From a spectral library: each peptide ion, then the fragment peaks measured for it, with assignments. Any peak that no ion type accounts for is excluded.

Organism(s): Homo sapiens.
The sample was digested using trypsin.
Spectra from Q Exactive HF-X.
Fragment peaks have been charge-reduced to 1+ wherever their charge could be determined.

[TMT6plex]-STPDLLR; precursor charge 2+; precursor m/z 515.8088
[112.087, 0.107] immonium R-NH3
[158.093, 0.115] y1-NH3
[175.119, 0.607] y1
[230.170, 1.000] whole tag
[271.177, 0.049] y2-NH3
[317.202, 0.072] b1
[326.171, 0.043] internal-PDL
[390.256, 0.063] a2
[401.288, 0.379] y3
[418.250, 0.122] b2
[613.366, 0.063] y5
[630.330, 0.673] b4
[743.415, 0.130] b5
[1030.611, 0.848] parent
Probability correct: 0.90